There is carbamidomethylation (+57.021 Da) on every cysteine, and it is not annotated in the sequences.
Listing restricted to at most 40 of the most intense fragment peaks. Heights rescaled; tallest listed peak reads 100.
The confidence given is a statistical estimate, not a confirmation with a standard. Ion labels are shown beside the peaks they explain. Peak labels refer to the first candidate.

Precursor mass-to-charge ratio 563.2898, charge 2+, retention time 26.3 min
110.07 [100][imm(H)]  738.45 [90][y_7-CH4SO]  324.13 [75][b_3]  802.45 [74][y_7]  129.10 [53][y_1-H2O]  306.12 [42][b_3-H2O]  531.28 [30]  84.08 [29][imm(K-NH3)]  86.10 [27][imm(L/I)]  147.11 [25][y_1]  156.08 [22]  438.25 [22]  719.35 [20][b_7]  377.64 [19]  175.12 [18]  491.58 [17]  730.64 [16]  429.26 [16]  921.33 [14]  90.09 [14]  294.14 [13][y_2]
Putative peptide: ADHPIQGLM[+15.9949]K
Chance of being right: 0.90
Modifications: oxidation on M9 | Elemental formula: C48H80N14O15S | Monoisotopic mass: 1124.5648 Da | Error: +0.2 ppm | Taxon: Bacillus atrophaeus | Stretches of unproven order: A1-H3, P4-G7

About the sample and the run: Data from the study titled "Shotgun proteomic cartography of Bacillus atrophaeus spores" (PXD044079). The sample was obtained from Bacillus atrophaeus ATCC 9372. Experimental condition: strain: ATCC 9372; material: spores; extract: SDS-PAGE single band, trypsin digest. The proteins had been digested by trypsin. The spectra were recorded on Q Exactive HF.